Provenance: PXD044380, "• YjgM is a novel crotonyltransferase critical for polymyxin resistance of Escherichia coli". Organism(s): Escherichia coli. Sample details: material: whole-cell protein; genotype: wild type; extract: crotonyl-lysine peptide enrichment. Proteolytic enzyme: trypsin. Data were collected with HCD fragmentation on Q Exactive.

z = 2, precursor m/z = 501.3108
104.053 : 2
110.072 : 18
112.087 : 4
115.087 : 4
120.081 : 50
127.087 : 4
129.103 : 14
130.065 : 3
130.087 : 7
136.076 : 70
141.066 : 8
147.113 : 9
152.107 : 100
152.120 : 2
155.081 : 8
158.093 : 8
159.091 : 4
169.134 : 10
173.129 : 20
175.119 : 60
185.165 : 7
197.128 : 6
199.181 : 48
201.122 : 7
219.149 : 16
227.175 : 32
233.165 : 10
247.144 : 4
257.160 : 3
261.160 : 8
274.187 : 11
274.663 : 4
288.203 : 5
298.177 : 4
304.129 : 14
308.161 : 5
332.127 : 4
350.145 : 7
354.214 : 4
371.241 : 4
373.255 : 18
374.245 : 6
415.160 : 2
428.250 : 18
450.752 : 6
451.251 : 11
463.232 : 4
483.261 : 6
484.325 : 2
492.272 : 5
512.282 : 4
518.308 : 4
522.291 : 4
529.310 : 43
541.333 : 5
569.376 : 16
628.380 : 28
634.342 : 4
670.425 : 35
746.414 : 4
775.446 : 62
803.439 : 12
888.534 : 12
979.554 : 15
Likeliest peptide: ILFVGTK[+68.0262]R
Match confidence: almost certain
From protein: Small ribosomal subunit protein uS2 (rpsB, P0A7V2)
Observed mass: 1000.607 Da
Annotated peaks:
175.119 → y1
371.241 → y2
529.310 → y4
628.380 → y5
775.446 → y6
888.534 → y7
227.175 → b2
374.245 → b3
158.093 → y1-NH3
354.214 → y2-NH3
512.282 → y4-NH3
199.181 → a2
112.087 → imm. R-NH3
120.081 → imm. F